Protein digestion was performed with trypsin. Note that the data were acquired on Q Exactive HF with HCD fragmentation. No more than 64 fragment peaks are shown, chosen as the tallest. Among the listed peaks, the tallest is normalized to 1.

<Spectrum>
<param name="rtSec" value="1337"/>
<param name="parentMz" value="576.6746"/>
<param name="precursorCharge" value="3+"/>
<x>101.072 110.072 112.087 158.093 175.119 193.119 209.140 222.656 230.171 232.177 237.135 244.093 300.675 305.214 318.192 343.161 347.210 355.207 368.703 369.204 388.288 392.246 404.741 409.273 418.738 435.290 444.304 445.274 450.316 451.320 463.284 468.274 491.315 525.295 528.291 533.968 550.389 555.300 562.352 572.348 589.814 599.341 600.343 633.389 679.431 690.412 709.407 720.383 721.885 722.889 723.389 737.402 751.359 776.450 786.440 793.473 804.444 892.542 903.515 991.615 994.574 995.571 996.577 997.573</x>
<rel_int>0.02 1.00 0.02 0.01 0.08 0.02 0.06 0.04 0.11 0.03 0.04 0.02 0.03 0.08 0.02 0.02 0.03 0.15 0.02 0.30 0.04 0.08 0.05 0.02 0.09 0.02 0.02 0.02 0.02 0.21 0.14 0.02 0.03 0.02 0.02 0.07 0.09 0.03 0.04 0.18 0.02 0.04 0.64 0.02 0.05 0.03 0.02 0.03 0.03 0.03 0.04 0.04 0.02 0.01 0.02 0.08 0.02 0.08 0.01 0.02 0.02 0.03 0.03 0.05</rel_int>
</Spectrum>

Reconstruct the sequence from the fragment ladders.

Precursor m/z = 576.6746, charge = 3+, neutral mass = 1727.002 Da.

Starting from water plus a proton (19.018), the y series reads from the C-terminus:
y1 451.320: +432.302 = K(+304.21)
y2 550.389: +99.069 = V
y3 679.431: +129.042 = E
y4 793.473: +114.042 = N
y5 892.542: +99.069 = V
y6 991.615: +99.073 = V
From the end of the y ladder to the whole peptide (MH+): 736.39 = a gap, left open

b fragments, read from the N-terminus, starting with one proton (1.007):
b1 392.246: +391.239 = S with the terminal +304.21
b2 463.284: +71.038 = A
b3 600.343: +137.059 = H
b4 737.402: +137.059 = H

Calculated mass 1726.998 Da; matched peptide [TMTpro]-SAHHVVNEVK[TMTpro].

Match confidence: firm
Fragment matches: 451.320: y1, 550.389: y2, 679.431: y3, 793.473: y4, 892.542: y5, 991.615: y6, 392.246: b1, 463.284: b2, 600.343: b3, 300.675: b3++, 737.402: b4, 369.204: b4++, 418.738: b5++, 468.274: b6++, 525.295: b7++, 589.814: b8++, 776.450: y4-NH3, 445.274: b2-H2O, 435.290: a2, 572.348: a3, 709.407: a4, 209.140: HV-CO internal, 237.135: HV internal, 244.093: NE internal, 343.161: VNE internal, 110.072: H immonium, 305.214: intact tag